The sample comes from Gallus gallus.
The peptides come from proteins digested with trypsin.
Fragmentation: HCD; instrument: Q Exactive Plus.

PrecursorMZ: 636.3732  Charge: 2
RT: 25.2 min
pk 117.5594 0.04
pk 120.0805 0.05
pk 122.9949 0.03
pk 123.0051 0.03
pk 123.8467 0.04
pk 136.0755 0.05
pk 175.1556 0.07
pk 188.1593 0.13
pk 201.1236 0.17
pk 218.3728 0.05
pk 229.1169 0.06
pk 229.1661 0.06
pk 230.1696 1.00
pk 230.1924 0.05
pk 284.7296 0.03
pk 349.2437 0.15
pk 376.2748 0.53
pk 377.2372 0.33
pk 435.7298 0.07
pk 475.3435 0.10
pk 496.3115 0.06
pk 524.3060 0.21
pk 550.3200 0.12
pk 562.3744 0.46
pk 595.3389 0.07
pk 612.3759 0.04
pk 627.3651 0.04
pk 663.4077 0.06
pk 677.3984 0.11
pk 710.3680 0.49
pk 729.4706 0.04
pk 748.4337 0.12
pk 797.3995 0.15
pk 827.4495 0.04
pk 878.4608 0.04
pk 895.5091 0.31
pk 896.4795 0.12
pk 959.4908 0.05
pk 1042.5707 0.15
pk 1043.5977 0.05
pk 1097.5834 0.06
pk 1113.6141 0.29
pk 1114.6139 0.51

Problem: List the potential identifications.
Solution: (tmt)-FFADSVK(tmt), probability 0.99

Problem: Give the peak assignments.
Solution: 120.0805 = imm(F), 230.1696 = tag ion, 349.2437 = a1, 376.2748 = y1, 377.2372 = b1, 475.3435 = y2, 496.3115 = a2, 524.3060 = b2, 562.3744 = y3, 595.3389 = b3, 627.3651 = parent-H2O²⁺, 677.3984 = y4, 710.3680 = b4, 748.4337 = y5, 797.3995 = b5, 878.4608 = b6-H2O, 895.5091 = y6, 896.4795 = b6

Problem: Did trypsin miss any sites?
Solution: No missed sites.

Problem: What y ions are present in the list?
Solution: y1, y2, y3, y4, y5 and y6.

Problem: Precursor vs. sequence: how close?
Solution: Taking 636.3736 as the calculated m/z, the error equals -0.7 ppm.